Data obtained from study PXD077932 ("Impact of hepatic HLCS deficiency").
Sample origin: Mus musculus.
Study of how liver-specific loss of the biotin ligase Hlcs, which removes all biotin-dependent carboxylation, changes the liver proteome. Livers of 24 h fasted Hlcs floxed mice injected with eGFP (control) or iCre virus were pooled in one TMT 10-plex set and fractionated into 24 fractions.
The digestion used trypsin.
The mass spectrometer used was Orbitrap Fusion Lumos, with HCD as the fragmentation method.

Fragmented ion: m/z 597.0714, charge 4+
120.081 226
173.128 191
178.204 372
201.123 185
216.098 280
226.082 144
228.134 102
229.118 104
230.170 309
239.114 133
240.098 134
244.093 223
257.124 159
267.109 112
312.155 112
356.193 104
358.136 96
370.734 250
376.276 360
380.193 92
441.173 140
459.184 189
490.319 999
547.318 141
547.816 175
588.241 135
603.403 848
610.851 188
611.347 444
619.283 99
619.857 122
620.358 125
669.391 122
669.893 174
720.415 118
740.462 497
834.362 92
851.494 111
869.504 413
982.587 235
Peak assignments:
376.28: y1
490.32: y2
603.40: y3
740.46: y4
370.73: y4²⁺
869.50: y5
982.59: y6
619.86: y8²⁺
669.39: y9²⁺
244.09: b2
358.14: b3
459.18: b4
834.36: b7
851.49: y5-H2O
547.32: y7-NH3²⁺
610.85: y8-H2O²⁺
611.35: y8-NH3²⁺
226.08: b2-H2O
441.17: b4-H2O
588.24: b5-H2O
216.10: a2
173.13: int TV-CO
201.12: int TV
228.13: int VQ
229.12: int LD
239.11: int EH-CO
257.12: int QQ
267.11: int EH
356.19: int VQQ
380.19: int IEH
120.08: F immonium
230.17: whole tag
547.82: y7-NH3²⁺ 13C
620.36: y8²⁺ 13C
669.89: y9²⁺ 13C
Putative peptide: NENTFLDLTVQQIEHLNK[TMT6plex]
ID confidence: 99%
Competing matches: none
Chemical formula: C102[13C]4H170N27[15N]O34
Calculated mass: 2384.2539 Da
Mass error: +1.1 ppm
Matched intensity: 91%
Bonds covered: 12 of 17
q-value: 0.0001
Protein match: UTP--glucose-1-phosphate uridylyltransferase (Ugp2, Q91ZJ5)